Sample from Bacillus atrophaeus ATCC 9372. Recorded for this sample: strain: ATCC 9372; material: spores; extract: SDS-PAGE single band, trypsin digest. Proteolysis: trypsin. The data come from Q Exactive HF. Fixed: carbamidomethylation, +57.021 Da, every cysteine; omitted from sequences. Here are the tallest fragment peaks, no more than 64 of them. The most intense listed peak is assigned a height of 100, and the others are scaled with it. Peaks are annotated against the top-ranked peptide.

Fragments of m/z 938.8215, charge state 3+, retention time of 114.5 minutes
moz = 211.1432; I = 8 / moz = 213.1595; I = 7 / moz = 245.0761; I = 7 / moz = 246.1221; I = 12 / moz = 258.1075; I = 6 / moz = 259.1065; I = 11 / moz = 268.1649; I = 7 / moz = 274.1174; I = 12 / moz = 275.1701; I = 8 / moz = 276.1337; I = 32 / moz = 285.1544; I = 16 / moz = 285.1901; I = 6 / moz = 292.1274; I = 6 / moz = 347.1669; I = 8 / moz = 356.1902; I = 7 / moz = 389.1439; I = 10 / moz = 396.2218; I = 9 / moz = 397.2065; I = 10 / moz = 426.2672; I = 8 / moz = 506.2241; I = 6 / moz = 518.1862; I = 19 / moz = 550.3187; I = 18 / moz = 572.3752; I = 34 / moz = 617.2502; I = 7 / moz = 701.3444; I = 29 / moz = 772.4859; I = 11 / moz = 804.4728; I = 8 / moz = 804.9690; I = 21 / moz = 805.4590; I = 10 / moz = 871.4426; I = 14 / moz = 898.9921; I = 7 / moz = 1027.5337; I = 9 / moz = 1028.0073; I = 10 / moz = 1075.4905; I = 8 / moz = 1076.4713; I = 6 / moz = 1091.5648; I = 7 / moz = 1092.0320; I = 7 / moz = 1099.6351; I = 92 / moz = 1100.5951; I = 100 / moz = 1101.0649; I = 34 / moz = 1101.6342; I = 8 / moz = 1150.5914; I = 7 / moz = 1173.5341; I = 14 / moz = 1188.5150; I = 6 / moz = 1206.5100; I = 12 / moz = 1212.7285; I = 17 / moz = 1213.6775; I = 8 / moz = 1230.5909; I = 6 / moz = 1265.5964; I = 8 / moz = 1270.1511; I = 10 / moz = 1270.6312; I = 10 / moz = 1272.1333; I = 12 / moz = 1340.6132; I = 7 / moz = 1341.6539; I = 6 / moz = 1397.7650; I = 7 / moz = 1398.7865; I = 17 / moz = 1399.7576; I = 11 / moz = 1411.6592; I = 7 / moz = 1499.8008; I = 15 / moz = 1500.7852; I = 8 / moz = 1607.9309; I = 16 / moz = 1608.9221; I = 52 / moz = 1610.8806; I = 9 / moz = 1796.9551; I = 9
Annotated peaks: 572.3752 (y5), 772.4859 (y7 +SL), 1099.6351 (y10 +PTE), 550.3187 (y10^2), 1212.7285 (y11 +L), 1398.7865 (y13 +GQ[+0.9840]), 1608.9221 (y15 +PL), 804.9690 (y15^2), 1796.9551 (y17 +GM), 898.9921 (y17^2), 1027.5337 (y19^2 +WA), 1270.1511 (y24^2), 276.1337 (b2 +FQ), 347.1669 (b3 +A), 1075.4905 (b10), 1206.5100 (b11 +M), 259.1065 (b2-NH3), 1188.5150 (b11-H2O), 211.1432 (PL internal), 258.1075 (AGE internal), 268.1649 (PLG internal), 397.2065 (PLGQ[+0.9840] internal), 426.2672 (PSLK internal)
Best match: FQAGELDWAGMPLGQ[+0.9840]LPTESLPSLKK (good, 85%); or something else (speculative, 15%)
Formula: C128H200N30O39S
Calculated monoisotopic mass: 2813.4310 Da
Bonds covered: 11 of 25
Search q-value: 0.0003
From protein: Oligopeptide ABC transporter (Binding lipoprotein) (BATR1942_03350, A0ABM5LUU7)
Measured neutral mass: 2813.443 Da
Order not fixed by the main ion series: F1-Q2, G4-D7, W8-A9, P12-L13, G14-Q15, P17-E19, S20-L21, P22-K26